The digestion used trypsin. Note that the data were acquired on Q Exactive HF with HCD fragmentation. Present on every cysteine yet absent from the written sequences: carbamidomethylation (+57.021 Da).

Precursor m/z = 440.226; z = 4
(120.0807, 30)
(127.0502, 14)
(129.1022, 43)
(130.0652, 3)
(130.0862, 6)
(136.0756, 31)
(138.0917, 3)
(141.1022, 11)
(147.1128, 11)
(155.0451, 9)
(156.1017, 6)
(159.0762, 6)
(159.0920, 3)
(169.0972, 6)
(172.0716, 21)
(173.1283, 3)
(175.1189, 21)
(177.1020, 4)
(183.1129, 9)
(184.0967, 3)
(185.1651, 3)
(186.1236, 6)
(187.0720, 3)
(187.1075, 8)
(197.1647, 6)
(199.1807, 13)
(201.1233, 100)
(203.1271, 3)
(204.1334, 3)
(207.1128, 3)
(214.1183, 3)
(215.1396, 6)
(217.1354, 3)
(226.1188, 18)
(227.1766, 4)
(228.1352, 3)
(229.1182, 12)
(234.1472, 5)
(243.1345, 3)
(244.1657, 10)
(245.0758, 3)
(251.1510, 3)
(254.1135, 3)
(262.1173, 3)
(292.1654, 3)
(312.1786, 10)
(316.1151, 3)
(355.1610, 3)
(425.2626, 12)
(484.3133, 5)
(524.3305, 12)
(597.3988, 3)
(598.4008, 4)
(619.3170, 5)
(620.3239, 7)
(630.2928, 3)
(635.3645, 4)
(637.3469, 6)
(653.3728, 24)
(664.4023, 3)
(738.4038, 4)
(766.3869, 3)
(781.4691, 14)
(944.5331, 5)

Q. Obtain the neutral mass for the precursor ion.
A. Taking the proton mass 1.00728 off the m/z and then multiplying by 4 gives 1756.875 Da.

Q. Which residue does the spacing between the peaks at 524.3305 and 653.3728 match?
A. For a gap of 129.0423, the match is glutamate (E), with residue mass 129.0426.

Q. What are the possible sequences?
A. DLGNVEDAYKEVLHR
Est. probability: 99%
Not ruled out: none

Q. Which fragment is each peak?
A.
175.1189	y(1)
312.1786	y(2)
425.2626	y(3)
524.3305	y(4)
653.3728	y(5)
781.4691	y(6)
944.5331	y(7)
229.1182	b(2)
635.3645	y(5)-H2O
201.1233	a(2)
159.0762	int DA-CO
172.0716	int GN
186.1236	int NV-CO
187.0720	int DA
214.1183	int NV
245.0758	int ED
251.1510	int LH
292.1654	int YK
316.1151	int EDA
136.0756	immonium Y

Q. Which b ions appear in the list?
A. b2.

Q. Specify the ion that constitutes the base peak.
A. Peak m/z 201.1233 -> a(2): the first 2 residues (DL), charge 1+, minus CO.

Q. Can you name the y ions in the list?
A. y1, y2, y3, y4, y5, y6 and y7.

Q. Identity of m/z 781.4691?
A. m/z 781.4691 is labelled y(6), which refers to the last 6 residues (KEVLHR), charge 1+.